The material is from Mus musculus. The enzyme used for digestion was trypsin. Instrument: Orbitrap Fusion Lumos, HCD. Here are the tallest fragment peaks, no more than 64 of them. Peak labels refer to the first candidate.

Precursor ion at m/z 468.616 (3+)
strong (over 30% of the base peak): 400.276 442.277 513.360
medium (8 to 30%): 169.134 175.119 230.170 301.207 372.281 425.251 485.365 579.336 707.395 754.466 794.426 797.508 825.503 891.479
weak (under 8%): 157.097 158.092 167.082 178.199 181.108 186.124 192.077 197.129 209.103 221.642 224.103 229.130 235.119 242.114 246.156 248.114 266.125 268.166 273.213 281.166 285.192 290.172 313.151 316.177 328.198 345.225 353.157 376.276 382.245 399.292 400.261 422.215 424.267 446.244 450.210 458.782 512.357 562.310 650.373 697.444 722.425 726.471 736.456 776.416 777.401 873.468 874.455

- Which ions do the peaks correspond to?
  175.119 [y1 +R]; 246.156 [y2 +A]; 345.225 [y3 +V]; 442.277 [y4 +P]; 221.642 [y4^2]; 579.336 [y5 +H]; 290.172 [y5^2]; 650.373 [y6 +A]; 707.395 [y7 +G]; 794.426 [y8 +S]; 891.479 [y9 +P]; 446.244 [y9^2]; 301.207 [b1 +[TMT6plex]-A]; 400.276 [b2 +V]; 513.360 [b3 +I]; 697.444 [b5 +PS]; 754.466 [b6 +G]; 825.503 [b7 +A]; 158.092 [y1-NH3]; 229.130 [y2-NH3]; 328.198 [y3-NH3]; 424.267 [y4-H2O]; 425.251 [y4-NH3]; 562.310 [y5-NH3]; 776.416 [y8-H2O]; 777.401 [y8-NH3]; 873.468 [y9-H2O]; 874.455 [y9-NH3]; 736.456 [b6-H2O]; 273.213 [a1]; 372.281 [a2]; 485.365 [a3]; 726.471 [a6]; 797.508 [a7]; 169.134 [int PV-CO]; 181.108 [int AH-CO]; 197.129 [int PV]; 209.103 [int AH]; 224.103 [int PSG-H2O]; 235.119 [int HP]; 242.114 [int PSG]; 266.125 [int GAH]; 268.166 [int PVA]; 313.151 [int PSGA]; 353.157 [int SGAH]; 450.210 [int PSGAH]; 230.170 [tag ion]

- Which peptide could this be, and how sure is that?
  [TMT6plex]-AVIPSGAHPVAR
Assignment confidence: secure, 99%

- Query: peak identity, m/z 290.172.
  The signal at m/z 290.172 is annotated y5^2: the last 5 residues (HPVAR), charge 2+.

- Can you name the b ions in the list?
  b1, b2, b3, b5, b6 and b7.

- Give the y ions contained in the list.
  y1, y2, y3, y4, y5, y6, y7, y8 and y9.

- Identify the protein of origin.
  EKC/KEOPS complex subunit Lage3 (Lage3, Q9CR70), residues 31 to 42.